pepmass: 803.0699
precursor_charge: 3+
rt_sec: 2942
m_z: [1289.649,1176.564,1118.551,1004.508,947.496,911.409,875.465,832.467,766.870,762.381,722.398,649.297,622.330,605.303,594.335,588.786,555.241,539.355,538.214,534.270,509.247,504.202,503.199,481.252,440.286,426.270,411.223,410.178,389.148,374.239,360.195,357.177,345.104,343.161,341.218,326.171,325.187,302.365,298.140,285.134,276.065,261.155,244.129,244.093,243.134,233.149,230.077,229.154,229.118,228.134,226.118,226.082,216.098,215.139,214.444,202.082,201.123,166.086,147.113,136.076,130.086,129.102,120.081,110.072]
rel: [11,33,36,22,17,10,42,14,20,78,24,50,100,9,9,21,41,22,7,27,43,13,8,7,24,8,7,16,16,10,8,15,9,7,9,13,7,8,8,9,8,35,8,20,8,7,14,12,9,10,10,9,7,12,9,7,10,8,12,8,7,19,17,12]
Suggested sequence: NSAHVLPLDNDLNEIIDC[+57.0215]INK
Confidence in the match: very strong
Not ruled out: none close
Mods: carbamidomethylation on C18
Formula: C102H167N29O36S
Calculated mass: 2406.1849 Da
Explained intensity: 79%
Bonds covered: 17 of 20
Observed mass: 2406.188 Da
Stretches of unproven order: N1-S2, A3-H4, N10-D11
Peak annotations:
110.072  immonium H
129.102  y1-H2O
130.086  y1-NH3
147.113  y1
201.123  int LD-CO
202.082  b2
215.139  int EI-CO
216.098  int NE-CO
226.082  int NE-H2O
228.134  int LN
229.118  int LD
230.077  int DN
243.134  int EI
244.093  int NE
244.129  y2-NH3
261.155  y2
276.065  int DC[+57.0215]
326.171  int PLD
343.161  int LDN
345.104  int DND
357.177  int LNE
360.195  b7++
374.239  y3
389.148  int IDC[+57.0215]
410.178  b4
481.252  a5
509.247  b5
534.270  y4
555.241  int PLDND
588.786  b11++
594.335  a6
605.303  b6-NH3
622.330  b6
649.297  y5
762.381  y6
766.870  b14++
832.467  b8
875.465  y7
947.496  b9
1004.508  y8
1118.551  y9
1176.564  b11
1289.649  b12

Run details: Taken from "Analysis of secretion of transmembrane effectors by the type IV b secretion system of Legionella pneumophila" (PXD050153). The sample analysed here came from Legionella pneumophila. The enzyme used for digestion was trypsin. For these measurements the instrument was Q Exactive and fragmentation was done by HCD.